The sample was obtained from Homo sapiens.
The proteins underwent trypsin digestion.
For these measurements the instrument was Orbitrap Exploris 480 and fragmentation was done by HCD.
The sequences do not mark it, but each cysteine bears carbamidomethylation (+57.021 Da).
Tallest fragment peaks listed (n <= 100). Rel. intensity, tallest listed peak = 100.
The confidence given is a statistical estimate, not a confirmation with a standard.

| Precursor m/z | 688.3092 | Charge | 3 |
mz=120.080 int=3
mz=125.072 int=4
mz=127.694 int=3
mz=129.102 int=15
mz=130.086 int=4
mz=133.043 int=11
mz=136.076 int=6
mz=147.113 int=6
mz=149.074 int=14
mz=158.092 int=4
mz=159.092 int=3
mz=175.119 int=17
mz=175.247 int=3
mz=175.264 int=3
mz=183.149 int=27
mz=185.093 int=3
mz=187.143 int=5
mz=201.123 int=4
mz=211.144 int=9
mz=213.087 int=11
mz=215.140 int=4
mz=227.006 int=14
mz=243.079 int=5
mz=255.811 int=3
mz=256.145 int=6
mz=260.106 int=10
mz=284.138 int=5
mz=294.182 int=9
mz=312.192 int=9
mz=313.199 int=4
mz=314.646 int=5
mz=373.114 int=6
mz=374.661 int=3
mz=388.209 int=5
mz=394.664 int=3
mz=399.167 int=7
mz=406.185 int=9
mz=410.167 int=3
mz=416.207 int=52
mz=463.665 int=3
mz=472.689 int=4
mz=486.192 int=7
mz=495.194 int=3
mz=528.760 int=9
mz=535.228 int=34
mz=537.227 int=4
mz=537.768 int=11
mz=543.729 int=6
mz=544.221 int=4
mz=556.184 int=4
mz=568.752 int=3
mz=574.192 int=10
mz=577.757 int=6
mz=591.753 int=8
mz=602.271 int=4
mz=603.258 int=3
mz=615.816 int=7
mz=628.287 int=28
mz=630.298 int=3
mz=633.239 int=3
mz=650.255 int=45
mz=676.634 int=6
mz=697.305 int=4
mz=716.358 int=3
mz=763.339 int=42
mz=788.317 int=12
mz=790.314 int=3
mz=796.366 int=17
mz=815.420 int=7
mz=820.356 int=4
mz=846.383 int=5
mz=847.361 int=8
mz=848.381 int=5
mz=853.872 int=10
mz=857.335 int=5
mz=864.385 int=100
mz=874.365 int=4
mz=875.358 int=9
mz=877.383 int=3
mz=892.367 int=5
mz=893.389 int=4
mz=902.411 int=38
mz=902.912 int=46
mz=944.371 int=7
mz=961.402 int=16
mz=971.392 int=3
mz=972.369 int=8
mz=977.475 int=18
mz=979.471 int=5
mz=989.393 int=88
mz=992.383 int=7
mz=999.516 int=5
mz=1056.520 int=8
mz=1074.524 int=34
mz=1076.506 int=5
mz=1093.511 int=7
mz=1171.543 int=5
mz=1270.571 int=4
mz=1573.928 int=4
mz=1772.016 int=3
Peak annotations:
864.39  y7
989.39  b8
416.21  b3
650.26  y5
763.34  y6
535.23  y4
1074.52  y9
628.29  b5
183.15  int(PL-CO)
977.48  y8
175.12  y1
961.40  a8
788.32  b6
213.09  int(PD)
133.04  imm C(cam)
537.77  y9++
260.11  int(MQ)
574.19  int(PDCSN)
875.36  b7
406.19  y3
312.19  int(PLT)
294.18  int(PLT-H2O)
211.14  int(PL)
528.76  y9-H2O++
591.75  b10-NH3++
972.37  b8-NH3
1056.52  y9-H2O
847.36  y7-NH3
486.19  b8-H2O++
543.73  b9++
388.21  a3
857.34  b7-H2O
187.14  int(LT-CO)
846.38  y7-H2O
314.65  b5++
1171.54  y10-NH3
820.36  b14-H2O++
215.14  int(LT)
158.09  y1-NH3
971.39  b8-H2O
394.66  b6++
185.09  int(PD-CO)
495.19  b8++
Proposed sequence: RMQPDCSNPLTLDECAR
Est. probability: 0.99
Elemental formula: C81H135N27O30S3
Calculated mass: 2061.9030 Da
Mass error: +1.3 ppm
Intensity explained: 66%
Backbone bonds with an ion: 12 of 16
Protein match: Tuftelin-interacting protein 11 (TFIP11, Q9UBB9)
Taxon: Homo sapiens
Observed mass: 2061.906 Da